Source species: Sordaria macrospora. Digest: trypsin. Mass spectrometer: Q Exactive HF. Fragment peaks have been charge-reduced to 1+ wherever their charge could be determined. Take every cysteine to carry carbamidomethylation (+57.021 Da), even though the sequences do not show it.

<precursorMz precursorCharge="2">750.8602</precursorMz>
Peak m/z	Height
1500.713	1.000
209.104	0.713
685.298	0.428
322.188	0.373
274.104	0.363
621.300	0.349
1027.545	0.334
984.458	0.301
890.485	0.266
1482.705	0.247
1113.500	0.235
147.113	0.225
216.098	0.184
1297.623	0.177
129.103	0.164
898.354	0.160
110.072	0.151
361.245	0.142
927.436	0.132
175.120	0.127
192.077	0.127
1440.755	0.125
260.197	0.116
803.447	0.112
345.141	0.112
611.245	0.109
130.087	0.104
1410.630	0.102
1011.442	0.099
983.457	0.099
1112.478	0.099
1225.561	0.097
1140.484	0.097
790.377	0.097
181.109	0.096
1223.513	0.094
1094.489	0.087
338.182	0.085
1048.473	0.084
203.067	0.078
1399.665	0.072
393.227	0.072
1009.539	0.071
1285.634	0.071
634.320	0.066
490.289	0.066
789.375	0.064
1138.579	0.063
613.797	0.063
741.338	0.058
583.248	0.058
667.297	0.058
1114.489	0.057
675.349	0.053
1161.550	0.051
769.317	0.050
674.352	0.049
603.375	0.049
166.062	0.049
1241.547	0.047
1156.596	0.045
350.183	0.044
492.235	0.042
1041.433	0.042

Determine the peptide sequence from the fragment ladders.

The neutral mass calculated from the precursor m/z 750.8602 and charge 2+ is 1499.706 Da.

In the y series, reading runs from the C-terminus and begins at water plus a proton (19.018):
y1 147.113: +128.095 = K
y2 260.197: +113.084 = L/I
y3 361.245: +101.048 = T
y4 490.289: +129.044 = E
y5 603.375: +113.086 = L/I
y7 803.447: +200.072 = possibly A + E (order not shown)
y8 890.485: +87.038 = S
y9 1027.545: +137.060 = H
y10 1156.596: +129.051 = E
y11 1285.634: +129.038 = E
y12 1399.665: +114.031 = N
Gap from the last y ion to MH+: 101.05 = T

b ions read from the N-terminal end; the starting point is a proton (1.007):
b2 216.098: +215.091 = possibly N + T, or Q + S (order not shown)
b3 345.141: +129.043 = E
b5 611.245: +266.104 = possibly E + H (order not shown)
b7 769.317: +158.072 = possibly A + S, or G + T (order not shown)
b8 898.354: +129.037 = E
b9 1011.442: +113.088 = L/I
b10 1140.484: +129.042 = E
b11 1241.547: +101.063 = T
MH+ - H2O - last b ion: 241.16 = possibly L/I + Q (order not shown)

From b 769.317, y 803.447 and the neutral mass: 71.04 = A

With a calculated mass of 1499.710 Da, TNEEHSAEIETLK is the matched peptide. The mass differences alone cannot distinguish L from I.

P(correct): 99%
Peak identities:
m/z 1500.713: p
m/z 1027.545: y(9)
m/z 890.485: y(8)
m/z 147.113: y(1)
m/z 216.098: b(2)
m/z 129.103: y(1)-H2O
m/z 898.354: b(8)
m/z 110.072: immonium H
m/z 361.245: y(3)
m/z 260.197: y(2)
m/z 803.447: y(7)
m/z 345.141: b(3)
m/z 611.245: b(5)
m/z 130.087: y(1)-NH3
m/z 1011.442: b(9)
m/z 1140.484: b(10)
m/z 1223.513: b(11)-H2O
m/z 1399.665: y(12)
m/z 393.227: y(7)-H2O++
m/z 1009.539: y(9)-H2O
m/z 1285.634: y(11)
m/z 634.320: y(11)-H2O++
m/z 490.289: y(4)
m/z 1138.579: y(10)-H2O
m/z 583.248: a(5)
m/z 769.317: b(7)
m/z 603.375: y(5)
m/z 1241.547: b(11)
m/z 1156.596: y(10)